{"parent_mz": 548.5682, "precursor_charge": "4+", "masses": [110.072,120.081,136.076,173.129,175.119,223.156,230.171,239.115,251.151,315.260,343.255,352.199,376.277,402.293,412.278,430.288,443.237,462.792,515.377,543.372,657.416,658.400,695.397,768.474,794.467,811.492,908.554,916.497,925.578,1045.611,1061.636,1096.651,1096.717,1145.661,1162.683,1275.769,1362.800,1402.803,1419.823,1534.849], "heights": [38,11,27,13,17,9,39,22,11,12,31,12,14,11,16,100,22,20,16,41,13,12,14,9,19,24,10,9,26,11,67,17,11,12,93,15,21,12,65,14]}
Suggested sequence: (+229.16)-LSLNN(+0.98)GSITHLVIRPNGR 0.95
PTMs: a TMT 6/10/11-plex tag on the N-terminus and deamidation on N5; Chemical formula: C92[13C]4H164N29[15N]O28; Explained intensity: 83%; Cleavages seen: 13 of 17; Protein match: Serine/threonine-protein phosphatase PGAM5, mitochondrial (PGAM5, Q96HS1); Stretches of unproven order: V12-R14, P15-G17
Marked peaks: 110.07 [H immonium], 175.12 [y1], 223.16 [internal HL-28], 230.17 [tag ion], 239.12 [internal TH], 251.15 [internal HL], 315.26 [a1], 343.26 [b1], 352.20 [internal ITH], 402.29 [a2], 412.28 [b2-18], 430.29 [b2], 443.24 [y4], 462.79 [y8(2+)], 515.38 [a3], 543.37 [b3], 657.42 [b4], 695.40 [y6-17], 794.47 [y7-17], 811.49 [y7], 916.50 [b7], 1061.64 [y9], 1145.66 [y10-17], 1162.68 [y10], 1275.77 [y11], 1362.80 [y12], 1402.80 [y13-17], 1419.82 [y13], 1534.85 [y14]

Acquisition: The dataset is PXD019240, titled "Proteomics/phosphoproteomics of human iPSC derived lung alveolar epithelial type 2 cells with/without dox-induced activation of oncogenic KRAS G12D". The material is from Homo sapiens. Enzyme: trypsin. The mass spectrometer was Q Exactive HF-X. Charge deconvolution was applied to those fragments whose charge was readable.